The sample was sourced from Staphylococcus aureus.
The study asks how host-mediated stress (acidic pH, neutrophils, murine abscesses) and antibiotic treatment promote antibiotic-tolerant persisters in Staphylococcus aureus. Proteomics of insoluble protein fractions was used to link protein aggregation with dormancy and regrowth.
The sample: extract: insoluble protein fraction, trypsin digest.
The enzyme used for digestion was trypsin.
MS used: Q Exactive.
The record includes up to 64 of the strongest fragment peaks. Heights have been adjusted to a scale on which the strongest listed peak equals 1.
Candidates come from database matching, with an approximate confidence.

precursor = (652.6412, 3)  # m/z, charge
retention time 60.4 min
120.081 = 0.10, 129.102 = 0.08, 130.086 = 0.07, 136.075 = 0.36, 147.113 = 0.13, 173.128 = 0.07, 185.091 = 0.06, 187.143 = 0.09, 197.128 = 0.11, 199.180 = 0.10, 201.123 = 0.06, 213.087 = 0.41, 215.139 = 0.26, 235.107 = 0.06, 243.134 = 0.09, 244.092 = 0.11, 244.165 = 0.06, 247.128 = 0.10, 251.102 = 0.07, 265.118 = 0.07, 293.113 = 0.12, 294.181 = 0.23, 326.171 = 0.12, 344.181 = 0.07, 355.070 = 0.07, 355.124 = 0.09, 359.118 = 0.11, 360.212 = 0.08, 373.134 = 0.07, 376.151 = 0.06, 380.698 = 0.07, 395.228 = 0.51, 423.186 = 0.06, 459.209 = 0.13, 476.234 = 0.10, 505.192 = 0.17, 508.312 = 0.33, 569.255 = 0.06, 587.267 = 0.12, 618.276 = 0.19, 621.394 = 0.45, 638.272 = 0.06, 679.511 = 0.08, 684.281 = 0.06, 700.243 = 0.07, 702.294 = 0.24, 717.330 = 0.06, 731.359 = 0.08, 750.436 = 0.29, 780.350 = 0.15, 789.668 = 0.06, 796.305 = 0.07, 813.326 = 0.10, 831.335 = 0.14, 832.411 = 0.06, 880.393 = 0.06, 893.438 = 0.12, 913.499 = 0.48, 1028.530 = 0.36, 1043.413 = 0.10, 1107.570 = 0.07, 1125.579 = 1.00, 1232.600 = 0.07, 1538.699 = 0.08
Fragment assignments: 147.113 [y1 +K] | 294.181 [y2 +F] | 395.228 [y3 +T] | 508.312 [y4 +I] | 621.394 [y5 +L] | 750.436 [y6 +E] | 913.499 [y7 +Y] | 1028.530 [y8 +D] | 1125.579 [y9 +P] | 215.139 [b2 +LT] | 344.181 [b3 +E] | 459.209 [b4 +D] | 587.267 [b5 +Q] | 702.294 [b6 +D] | 831.335 [b7 +E] | 1043.413 [b9 +PD] | 129.102 [y1-18] | 130.086 [y1-17] | 1107.570 [y9-18] | 197.128 [b2-18] | 326.171 [b3-18] | 569.255 [b5-18] | 684.281 [b6-18] | 813.326 [b7-18] | 187.143 [a2] | 185.091 [internal PD-28] | 213.087 [internal PD] | 243.134 [internal EL] | 244.092 [internal DQ] | 265.118 [internal YE-28] | 293.113 [internal YE] | 355.124 [internal EDQ-18] | 359.118 [internal DQD] | 373.134 [internal EDQ] | 376.151 [internal PDY] | 505.192 [internal EPDY] | 618.276 [internal PDYEL] | 731.359 [internal PDYELI] | 120.081 [F immonium] | 136.075 [Y immonium]
Candidate sequences:
- LTEDQDEPDYELITFK 99%
Modified residues: none; Elemental formula: C87H130N18O33; Mass error: -1.5 ppm; Matched intensity: 81%; Order not fixed by the main ion series: L1-T2